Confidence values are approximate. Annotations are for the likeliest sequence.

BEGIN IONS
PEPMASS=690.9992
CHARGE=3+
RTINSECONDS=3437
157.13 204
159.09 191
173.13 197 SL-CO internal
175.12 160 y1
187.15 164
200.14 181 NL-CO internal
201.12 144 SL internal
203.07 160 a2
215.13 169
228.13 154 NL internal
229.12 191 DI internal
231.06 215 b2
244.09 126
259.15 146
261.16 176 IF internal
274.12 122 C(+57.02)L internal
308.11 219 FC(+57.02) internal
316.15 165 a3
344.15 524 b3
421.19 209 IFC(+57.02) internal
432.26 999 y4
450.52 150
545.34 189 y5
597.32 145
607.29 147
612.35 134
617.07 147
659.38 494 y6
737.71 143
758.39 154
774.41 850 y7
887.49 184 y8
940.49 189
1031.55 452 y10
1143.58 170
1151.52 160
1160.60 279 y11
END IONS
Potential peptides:
1. DDIFC(+57.02)LFEGSLDNLGSLR [0.99]
PTMs: carbamidomethylation on C5
Intensity explained: 71%
Cleavages seen: 10 of 17
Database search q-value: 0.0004
Precursor neutral mass: 2069.976 Da

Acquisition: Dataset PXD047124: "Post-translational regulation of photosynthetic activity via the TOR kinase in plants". Sample species: Nicotiana benthamiana. Digestion was done with trypsin. Fragmentation: HCD; instrument: Q Exactive.